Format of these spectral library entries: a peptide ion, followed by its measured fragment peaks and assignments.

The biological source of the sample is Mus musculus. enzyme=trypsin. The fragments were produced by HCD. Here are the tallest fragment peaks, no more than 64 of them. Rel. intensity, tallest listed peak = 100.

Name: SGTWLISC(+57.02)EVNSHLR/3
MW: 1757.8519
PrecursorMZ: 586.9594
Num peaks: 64
123.117 31
128.107 14
129.066 11
129.102 45
130.065 10
130.086 23
136.076 51
147.113 34
159.091 44 imm. W
175.119 40 y1
183.112 14
183.149 11
184.133 10
187.144 16
199.180 34
200.102 10
201.123 18
202.107 64
215.137 15
225.123 18
232.140 17
242.150 10
243.132 19
244.165 19
248.069 10
253.118 15
255.113 12
271.127 14
272.172 100
284.185 31
284.683 37
286.103 10
288.201 17 y2
300.171 11
325.723 14
345.223 11
381.177 16
384.734 10
399.186 10
416.264 16
426.274 15
485.285 31
507.742 12 y8^2+
512.292 12 y4
513.314 11
545.306 19
551.252 30 y9^2+
567.365 14
607.802 19 y10^2+
626.333 34 y5
646.352 43
651.861 12
664.341 11 y11^2+
722.384 31
725.403 24 y6
757.383 16 y12^2+
768.471 11
775.391 43
818.442 12
854.450 23 y7
889.482 20
903.453 12
1014.483 12 y8
1101.510 37 y9
Reliability: very high

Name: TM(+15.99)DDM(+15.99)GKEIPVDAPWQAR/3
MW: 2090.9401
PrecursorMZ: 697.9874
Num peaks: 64
147.113 10
151.063 7
157.097 8
169.133 27 int(PV-CO)
175.119 14 y1
185.093 6 b2-CH4SO
185.128 7
186.124 9 int(GK)
197.128 16 int(PV)
201.124 6
213.161 5
214.053 14
214.119 5
215.140 6 int(EI-CO)
217.137 16
225.122 9 int(EI-H2O)
243.134 18 int(EI)
245.133 5
249.090 13 b2
253.120 6
271.128 12
312.155 28 int(PVD)
329.177 21 y5^2+
374.216 6 y3
383.192 11 int(PVDA)
438.676 6
461.670 5 b8-H2O^2+
470.674 13 b8^2+
499.273 5
513.219 12
519.199 6
520.270 23 y9^2+
527.220 5 b9^2+
560.294 14 y4
561.746 6
575.288 5
640.323 7 y5-NH3
657.347 81 y5
680.378 16
681.354 6
688.838 8
728.384 63 y6
805.329 9
811.304 6 b7
831.459 9
843.411 88 y7
876.341 10 b8-CH4SO
922.329 5 b8-H2O
922.937 5
925.435 9
932.516 8
933.502 6
940.337 22 b8
942.488 24 y8
989.423 14 b9-CH4SO
997.522 5
1012.469 17
1022.513 5 y9-NH3
1039.532 100 y9
1053.421 24 b9
1125.553 7
1126.587 7
1151.587 5
1152.608 5 y10
Reliability: very high

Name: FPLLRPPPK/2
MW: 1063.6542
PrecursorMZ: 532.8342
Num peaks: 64
74.061 9
84.045 13
84.081 26 imm. K-NH3
86.097 100 imm. L/I
101.071 11
102.055 11
110.072 28
112.087 6 imm. R-NH3
120.081 56 imm. F
123.116 6
128.107 8
129.066 6
129.102 47 y1-H2O
130.086 16 y1-NH3
136.076 42
141.065 7
143.118 13
147.113 28 y1
158.092 7
171.113 8
173.091 6
173.128 13
175.119 46
183.076 6
183.149 20
187.144 6
193.096 6
197.127 6
199.181 24
201.123 10
202.107 12
211.144 12
215.139 24
216.195 12
217.133 18 a2
227.176 12
243.133 16
244.164 13 y2
245.127 16 b2
260.195 6
261.123 27
288.203 8
289.117 7
337.719 10
341.217 7 y3
362.726 6 b6^2+
417.297 7
438.272 18 y4
444.255 6
459.300 69 y8^2+
480.325 6 int(PLLR)
497.278 6
510.268 9
515.274 6
594.366 6 y5
598.292 7
623.343 6
624.304 5
627.401 9 b5
707.458 16 y6
820.543 17 y7
821.529 6
823.428 11
837.405 10
Reliability: very high